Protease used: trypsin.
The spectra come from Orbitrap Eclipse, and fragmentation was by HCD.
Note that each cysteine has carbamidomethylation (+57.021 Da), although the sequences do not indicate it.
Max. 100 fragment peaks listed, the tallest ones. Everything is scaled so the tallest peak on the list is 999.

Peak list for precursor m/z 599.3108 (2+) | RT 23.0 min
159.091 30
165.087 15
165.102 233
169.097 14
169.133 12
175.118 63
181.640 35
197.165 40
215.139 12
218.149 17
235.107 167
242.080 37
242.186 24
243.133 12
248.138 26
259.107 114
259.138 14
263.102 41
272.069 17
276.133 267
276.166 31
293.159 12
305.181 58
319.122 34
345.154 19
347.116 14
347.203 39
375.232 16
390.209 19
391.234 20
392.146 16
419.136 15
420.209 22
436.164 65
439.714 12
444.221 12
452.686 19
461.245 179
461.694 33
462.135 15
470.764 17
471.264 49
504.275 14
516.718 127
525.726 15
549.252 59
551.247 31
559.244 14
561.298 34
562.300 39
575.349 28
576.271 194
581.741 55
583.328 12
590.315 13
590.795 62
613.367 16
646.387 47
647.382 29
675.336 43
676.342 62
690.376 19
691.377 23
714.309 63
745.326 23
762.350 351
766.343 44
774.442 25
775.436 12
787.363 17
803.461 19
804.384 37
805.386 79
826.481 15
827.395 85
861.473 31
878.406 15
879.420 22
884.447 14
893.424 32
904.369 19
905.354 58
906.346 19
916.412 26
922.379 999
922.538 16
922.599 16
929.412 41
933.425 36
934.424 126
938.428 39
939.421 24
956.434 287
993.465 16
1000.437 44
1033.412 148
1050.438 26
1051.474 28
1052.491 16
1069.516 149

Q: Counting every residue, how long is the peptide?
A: Residues: 10.

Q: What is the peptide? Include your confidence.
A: KIELYMDSAK
Match probability: 0.99
Other possibilities: none close

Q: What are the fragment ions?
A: 218.149 y2, 242.186 b2, 305.181 y3, 420.209 y4, 551.247 y5, 590.315 precursor-H2O^2, 590.795 precursor-NH3^2, 647.382 b5, 714.309 y6, 827.395 y7, 938.428 y8-H2O, 939.421 y8-NH3, 956.434 y8, 1052.491 y9-NH3, 1069.516 y9

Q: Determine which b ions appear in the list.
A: b2 and b5.

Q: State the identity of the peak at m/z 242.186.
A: m/z 242.186 is due to b2, that is, the first 2 residues (KI), charge 1+.

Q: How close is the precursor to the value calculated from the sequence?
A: The theoretical value, m/z 599.3128, yields a relative error of -3.4 ppm.

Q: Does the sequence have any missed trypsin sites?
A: Yes; the enzyme missed 1, after K1.